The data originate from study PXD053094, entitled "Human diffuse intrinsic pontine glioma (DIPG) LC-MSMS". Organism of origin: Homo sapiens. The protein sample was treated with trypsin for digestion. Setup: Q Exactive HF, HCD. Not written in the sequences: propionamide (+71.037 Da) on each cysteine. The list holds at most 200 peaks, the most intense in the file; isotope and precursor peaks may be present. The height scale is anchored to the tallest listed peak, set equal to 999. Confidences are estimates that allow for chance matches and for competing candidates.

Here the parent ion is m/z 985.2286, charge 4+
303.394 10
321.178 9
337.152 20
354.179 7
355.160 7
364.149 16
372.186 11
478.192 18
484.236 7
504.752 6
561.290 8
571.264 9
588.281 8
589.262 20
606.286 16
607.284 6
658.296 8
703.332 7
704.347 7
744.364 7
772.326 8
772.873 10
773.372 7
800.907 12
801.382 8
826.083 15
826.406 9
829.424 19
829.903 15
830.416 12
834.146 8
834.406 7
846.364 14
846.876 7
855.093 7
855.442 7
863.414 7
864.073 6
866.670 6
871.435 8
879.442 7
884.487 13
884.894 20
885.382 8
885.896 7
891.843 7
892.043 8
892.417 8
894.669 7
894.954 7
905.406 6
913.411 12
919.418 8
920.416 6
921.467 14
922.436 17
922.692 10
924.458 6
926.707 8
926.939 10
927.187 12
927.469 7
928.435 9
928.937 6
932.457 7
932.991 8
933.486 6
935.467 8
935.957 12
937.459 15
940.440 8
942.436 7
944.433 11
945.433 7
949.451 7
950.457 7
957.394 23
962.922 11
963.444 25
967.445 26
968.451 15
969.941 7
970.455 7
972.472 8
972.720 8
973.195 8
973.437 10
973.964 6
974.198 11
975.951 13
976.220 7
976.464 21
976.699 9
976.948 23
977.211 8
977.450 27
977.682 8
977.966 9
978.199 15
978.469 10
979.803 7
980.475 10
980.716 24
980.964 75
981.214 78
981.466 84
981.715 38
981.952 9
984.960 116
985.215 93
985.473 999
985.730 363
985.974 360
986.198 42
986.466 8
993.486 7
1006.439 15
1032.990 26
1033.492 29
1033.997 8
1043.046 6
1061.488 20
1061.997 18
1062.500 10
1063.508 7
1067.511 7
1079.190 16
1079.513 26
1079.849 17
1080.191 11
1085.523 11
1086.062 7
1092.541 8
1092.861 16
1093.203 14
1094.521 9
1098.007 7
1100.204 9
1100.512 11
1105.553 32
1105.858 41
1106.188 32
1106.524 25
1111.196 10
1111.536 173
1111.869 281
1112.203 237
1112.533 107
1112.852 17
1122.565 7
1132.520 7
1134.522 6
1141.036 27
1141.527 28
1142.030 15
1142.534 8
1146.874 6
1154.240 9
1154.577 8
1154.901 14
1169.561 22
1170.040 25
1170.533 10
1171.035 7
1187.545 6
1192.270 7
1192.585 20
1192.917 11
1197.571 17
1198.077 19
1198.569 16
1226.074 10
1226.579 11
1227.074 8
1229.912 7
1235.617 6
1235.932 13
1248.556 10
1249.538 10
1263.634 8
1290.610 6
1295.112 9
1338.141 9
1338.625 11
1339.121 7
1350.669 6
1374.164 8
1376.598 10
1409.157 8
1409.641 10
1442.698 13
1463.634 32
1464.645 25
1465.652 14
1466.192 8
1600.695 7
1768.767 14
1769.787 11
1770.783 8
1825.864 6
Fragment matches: no ion series assigned
Plausible peptides: no reliable match
Measured neutral mass: 3936.885 Da